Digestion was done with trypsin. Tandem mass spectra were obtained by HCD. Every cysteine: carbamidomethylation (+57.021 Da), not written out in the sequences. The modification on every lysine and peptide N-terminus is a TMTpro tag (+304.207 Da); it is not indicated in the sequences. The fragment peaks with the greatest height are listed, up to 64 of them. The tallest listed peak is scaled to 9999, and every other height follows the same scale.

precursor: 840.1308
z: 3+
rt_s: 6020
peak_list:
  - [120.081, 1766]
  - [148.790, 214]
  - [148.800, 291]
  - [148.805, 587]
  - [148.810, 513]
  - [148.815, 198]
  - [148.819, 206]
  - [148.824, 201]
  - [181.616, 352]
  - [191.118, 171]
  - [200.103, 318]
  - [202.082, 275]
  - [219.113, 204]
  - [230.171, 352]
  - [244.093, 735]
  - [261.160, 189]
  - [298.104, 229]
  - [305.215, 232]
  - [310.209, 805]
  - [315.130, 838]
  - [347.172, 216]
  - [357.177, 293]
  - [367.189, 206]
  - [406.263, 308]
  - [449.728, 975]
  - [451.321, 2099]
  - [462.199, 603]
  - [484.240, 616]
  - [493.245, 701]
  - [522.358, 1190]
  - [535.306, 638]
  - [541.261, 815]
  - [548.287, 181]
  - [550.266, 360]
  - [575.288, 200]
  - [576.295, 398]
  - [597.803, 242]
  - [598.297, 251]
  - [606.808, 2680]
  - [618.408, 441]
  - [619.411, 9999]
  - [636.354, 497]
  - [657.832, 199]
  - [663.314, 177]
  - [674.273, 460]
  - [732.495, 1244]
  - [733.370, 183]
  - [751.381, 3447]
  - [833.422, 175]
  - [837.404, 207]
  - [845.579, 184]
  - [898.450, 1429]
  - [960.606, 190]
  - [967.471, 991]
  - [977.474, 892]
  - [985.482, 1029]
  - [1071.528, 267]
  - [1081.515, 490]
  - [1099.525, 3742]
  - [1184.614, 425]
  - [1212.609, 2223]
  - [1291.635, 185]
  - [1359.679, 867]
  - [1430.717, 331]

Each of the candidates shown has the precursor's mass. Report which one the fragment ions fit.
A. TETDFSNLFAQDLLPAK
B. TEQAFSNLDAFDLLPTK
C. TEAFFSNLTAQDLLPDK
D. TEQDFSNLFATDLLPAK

Answer A: TETDFSNLFAQDLLPAK. Matched b and y ions by option: 17 for A, 3 for B, 3 for C and 9 for D.

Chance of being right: 99%
Labelled peaks: y3 = 619.411, b7 = 1099.525, b4 = 751.381, b8 = 1212.609, y1 = 451.321, F immonium = 120.081, b5 = 898.450, y4 = 732.495, y2 = 522.358, b6 = 985.482, b6-H2O = 967.471, b9 = 1359.679, int AQD = 315.130, y3++ = 310.209, int QD = 244.093, b2 = 535.306, int FAQD = 462.199, b3 = 636.354, b7-H2O = 1081.515, a8 = 1184.614, b10 = 1430.717, int AQ = 200.103, b1 = 406.263, int QDL = 357.177, int SN = 202.082, a7 = 1071.528, whole tag = 305.215, int FAQ = 347.172, int FA = 219.113, y6 = 960.606, int LF = 261.160, y5 = 845.579, b4-H2O = 733.370, int FA-CO = 191.118